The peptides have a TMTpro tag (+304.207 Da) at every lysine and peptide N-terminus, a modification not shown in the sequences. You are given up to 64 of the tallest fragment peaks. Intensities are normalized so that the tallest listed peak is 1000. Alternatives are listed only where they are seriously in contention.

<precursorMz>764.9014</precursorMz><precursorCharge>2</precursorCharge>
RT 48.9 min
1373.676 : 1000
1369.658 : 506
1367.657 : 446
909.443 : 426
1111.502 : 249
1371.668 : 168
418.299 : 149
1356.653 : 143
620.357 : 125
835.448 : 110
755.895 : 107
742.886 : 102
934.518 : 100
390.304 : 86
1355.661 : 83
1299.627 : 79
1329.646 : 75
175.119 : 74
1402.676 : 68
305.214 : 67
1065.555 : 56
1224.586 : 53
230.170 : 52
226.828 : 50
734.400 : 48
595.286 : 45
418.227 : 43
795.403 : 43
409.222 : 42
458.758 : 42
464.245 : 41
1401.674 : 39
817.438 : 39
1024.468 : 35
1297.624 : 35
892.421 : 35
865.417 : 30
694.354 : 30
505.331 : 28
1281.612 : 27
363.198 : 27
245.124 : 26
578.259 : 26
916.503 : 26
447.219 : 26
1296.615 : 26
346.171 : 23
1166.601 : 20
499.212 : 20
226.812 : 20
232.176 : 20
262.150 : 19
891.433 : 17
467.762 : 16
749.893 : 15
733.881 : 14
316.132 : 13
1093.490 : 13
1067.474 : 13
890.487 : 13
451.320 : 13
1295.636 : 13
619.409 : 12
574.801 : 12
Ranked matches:
1. ISDNTVMTTSR [very strong, 99%]
Mods: only the fixed ones | Chemical formula: C56[13C]7H110N16[15N]2O23S | Calculated monoisotopic mass: 1527.7887 Da | Precursor error: -0.3 ppm | Explained intensity: 39% | Backbone bonds with an ion: 10 of 10 | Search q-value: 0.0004 | Order taken from the database: none
What each peak is: 909.443 y8, 1111.502 y10, 418.299 b1, 620.357 b3, 835.448 b5, 755.895 precursor-H2O++, 934.518 b6, 390.304 a1, 175.119 y1, 305.214 intact tag, 1065.555 b7, 734.400 b4, 595.286 y5, 795.403 y7, 464.245 y4, 817.438 b5-H2O, 1024.468 y9, 892.421 y8-NH3, 694.354 y6, 505.331 b2, 363.198 y3, 245.124 y2-NH3, 578.259 y5-NH3, 916.503 b6-H2O, 447.219 y4-NH3, 346.171 y3-NH3, 1166.601 b8, 262.150 y2, 891.433 y8-H2O, 1093.490 y10-H2O

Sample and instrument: Enzyme used for proteolysis: trypsin. Spectra from Orbitrap Fusion Lumos.